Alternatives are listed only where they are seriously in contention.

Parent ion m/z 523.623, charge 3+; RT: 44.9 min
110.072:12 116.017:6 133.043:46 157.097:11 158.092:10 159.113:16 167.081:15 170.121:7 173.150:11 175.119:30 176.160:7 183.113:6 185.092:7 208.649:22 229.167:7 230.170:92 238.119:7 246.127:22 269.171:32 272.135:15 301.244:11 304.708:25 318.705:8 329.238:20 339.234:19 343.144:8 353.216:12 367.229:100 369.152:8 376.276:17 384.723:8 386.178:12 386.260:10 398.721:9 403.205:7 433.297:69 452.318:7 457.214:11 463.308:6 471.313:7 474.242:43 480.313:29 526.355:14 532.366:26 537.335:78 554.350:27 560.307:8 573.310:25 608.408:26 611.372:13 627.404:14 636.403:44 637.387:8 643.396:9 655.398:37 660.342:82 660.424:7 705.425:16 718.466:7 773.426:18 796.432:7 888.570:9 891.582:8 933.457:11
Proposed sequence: (tmt)-HLGVC(cam)ISVANNR
Reliability: uncertain
Other possibilities: (tmt)-HIGVC(cam)ISVANNR [uncertain]
The I/L forms fit the peaks equally well.
Measured neutral mass: 1567.847 Da
Peak labels (first sequence): y1 (175.119), y3 (403.205), y4 (474.242), y5 (573.310), y6 (660.342), y7 (773.426), y8 (933.457), b1 (367.229), b2 (480.313), b3 (537.335), b3²⁺ (269.171), b4 (636.403), b4²⁺ (318.705), b5 (796.432), b5²⁺ (398.721), y1-NH3 (158.092), y2-NH3 (272.135), y3-NH3 (386.178), y4-NH3 (457.214), a1 (339.234), a2 (452.318), a4 (608.408), internal GV (157.097), immonium H (110.072), immonium C(cam) (133.043), tag ion (230.170)
Apparently also in the isolation window: (tmt)-VGPATPSAQVGK(tmt) (3+, m/z 523.98): y1 (376.276), b2 (386.260), y2 (433.297), y3 (532.366), b4 (554.350), b5 (655.398), y4 (660.424)

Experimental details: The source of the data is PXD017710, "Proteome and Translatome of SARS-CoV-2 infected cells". The biological material was derived from Homo sapiens. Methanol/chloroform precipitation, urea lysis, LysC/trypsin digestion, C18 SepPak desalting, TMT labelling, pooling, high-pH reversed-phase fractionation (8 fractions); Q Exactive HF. Conditions of this sample: run type: fraction series; material: cells; fraction: 6. Protease: trypsin. Acquisition: HCD on Q Exactive HF.